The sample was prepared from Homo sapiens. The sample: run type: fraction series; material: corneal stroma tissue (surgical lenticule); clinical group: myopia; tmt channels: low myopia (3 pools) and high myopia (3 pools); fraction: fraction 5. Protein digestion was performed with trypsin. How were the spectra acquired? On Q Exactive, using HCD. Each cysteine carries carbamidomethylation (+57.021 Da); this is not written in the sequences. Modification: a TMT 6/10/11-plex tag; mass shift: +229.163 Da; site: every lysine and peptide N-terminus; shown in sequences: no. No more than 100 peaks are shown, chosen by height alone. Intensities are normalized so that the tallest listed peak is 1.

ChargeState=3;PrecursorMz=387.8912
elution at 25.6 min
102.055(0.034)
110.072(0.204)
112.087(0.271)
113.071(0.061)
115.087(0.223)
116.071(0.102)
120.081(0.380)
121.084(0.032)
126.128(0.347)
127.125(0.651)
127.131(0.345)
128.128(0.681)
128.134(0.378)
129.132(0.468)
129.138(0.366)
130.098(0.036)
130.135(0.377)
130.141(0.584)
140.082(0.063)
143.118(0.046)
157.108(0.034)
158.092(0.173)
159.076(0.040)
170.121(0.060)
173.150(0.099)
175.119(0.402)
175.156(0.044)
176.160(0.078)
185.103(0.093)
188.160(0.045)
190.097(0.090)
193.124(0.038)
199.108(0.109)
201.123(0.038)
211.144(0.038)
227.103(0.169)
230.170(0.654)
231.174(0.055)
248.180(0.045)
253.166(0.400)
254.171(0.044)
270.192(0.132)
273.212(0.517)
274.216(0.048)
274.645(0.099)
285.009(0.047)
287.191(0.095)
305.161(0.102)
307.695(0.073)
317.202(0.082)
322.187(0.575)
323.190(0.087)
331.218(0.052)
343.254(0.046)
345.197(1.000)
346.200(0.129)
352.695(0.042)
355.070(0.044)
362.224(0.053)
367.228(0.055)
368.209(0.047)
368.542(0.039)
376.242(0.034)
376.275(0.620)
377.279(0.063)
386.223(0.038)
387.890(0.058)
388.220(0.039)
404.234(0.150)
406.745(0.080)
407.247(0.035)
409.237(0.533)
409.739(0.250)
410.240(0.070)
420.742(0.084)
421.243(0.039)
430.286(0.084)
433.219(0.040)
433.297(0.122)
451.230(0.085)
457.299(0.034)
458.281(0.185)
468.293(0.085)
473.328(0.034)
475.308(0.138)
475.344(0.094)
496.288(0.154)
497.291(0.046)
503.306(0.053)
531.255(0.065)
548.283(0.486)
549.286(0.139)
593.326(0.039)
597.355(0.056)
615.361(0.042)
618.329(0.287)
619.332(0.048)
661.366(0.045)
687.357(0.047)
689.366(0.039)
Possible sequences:
1) DIRPEFR: 99%
PTMs: only the fixed ones
Elemental formula: C49[13C]4H85N14[15N]O14
Precursor mass error: +1.1 ppm
Intensity explained: 69%
Protein's organism: Homo sapiens
Measured neutral mass: 1160.652 Da
Stretches of unproven order: none
Matched peaks: 175.12 -> y_1, 322.19 -> y_2, 451.23 -> y_3, 548.28 -> y_4, 274.65 -> y_4(2+), 352.70 -> y_5(2+), 409.24 -> y_6(2+), 345.20 -> b_1, 458.28 -> b_2, 307.70 -> b_3(2+), 420.74 -> b_5(2+), 157.11 -> y_1-H2O, 158.09 -> y_1-NH3, 305.16 -> y_2-NH3, 433.22 -> y_3-H2O, 531.26 -> y_4-NH3, 687.36 -> y_5-NH3, 597.36 -> b_3-NH3, 317.20 -> a_1, 430.29 -> a_2, 387.89 -> parent(3+), 199.11 -> PE-CO internal, 227.10 -> PE internal, 270.19 -> IR internal, 496.29 -> IRPE internal, 102.06 -> imm E, 112.09 -> imm R-NH3, 120.08 -> imm F, 230.17 -> whole tag, 126.13 -> reporter, 127.13 -> reporter, 127.13 -> reporter, 128.13 -> reporter, 128.13 -> reporter, 129.13 -> reporter, 129.14 -> reporter, 130.14 -> reporter, 130.14 -> reporter, 121.08 -> imm F+i, 231.17 -> whole tag+i, 323.19 -> y_2+i, 346.20 -> b_1+i, 409.74 -> y_6(2+)+i, 410.24 -> y_6(2+)+2i, 421.24 -> b_5(2+)+i, 497.29 -> IRPE internal+i, 549.29 -> y_4+i